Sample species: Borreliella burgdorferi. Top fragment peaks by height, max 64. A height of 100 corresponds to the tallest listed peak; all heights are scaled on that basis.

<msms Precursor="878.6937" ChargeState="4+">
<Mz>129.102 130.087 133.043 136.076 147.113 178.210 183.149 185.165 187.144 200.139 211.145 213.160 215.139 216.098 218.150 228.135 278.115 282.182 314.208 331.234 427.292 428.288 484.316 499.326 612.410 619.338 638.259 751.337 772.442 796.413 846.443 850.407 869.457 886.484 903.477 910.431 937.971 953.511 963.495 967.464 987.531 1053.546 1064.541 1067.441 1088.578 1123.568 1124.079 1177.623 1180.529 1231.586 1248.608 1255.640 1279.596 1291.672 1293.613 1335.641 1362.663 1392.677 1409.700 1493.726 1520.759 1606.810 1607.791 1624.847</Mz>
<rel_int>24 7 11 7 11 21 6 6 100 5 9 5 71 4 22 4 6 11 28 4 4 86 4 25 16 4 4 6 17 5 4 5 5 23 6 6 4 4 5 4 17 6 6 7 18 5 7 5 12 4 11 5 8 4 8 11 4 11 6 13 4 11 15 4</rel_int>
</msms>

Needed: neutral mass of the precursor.
Using (m/z − 1.00728) × 4, the mass is 3510.746 Da.

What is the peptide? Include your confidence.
{"TIVLGVNDHDINSDLKAVSNASC(cam)TTNC(cam)LAPLAK": 0.99}

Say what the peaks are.
129.102	y1-18
130.087	y1-17
133.043	imm C(cam)
147.113	y1
183.149	PL-28 internal
185.165	IV-28 internal
187.144	a2
200.139	y2-18
211.145	PL internal
213.160	IV internal
215.139	b2
216.098	TN internal
218.150	y2
228.135	IN internal
282.182	LAP internal
314.208	b3
331.234	y3
427.292	b4
428.288	y4
484.316	b5
499.326	y5
612.410	y6
772.442	y7
869.457	y8-17
886.484	y8
903.477	b17(2+)
967.464	b27(3+)
987.531	y9
1053.546	b20(2+)
1064.541	b10
1088.578	y10
1123.568	b22-18(2+)
1124.079	b22-17(2+)
1177.623	b11
1231.586	y11-17
1248.608	y11
1291.672	b12
1335.641	y12
1493.726	b14
1606.810	b15
1607.791	b15+i

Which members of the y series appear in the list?
y1, y2, y3, y4, y5, y6, y7, y8, y9, y10, y11 and y12.

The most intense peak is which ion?
m/z 187.144 is identified as a2, representing the first 2 residues (TI), charge 1+, minus CO.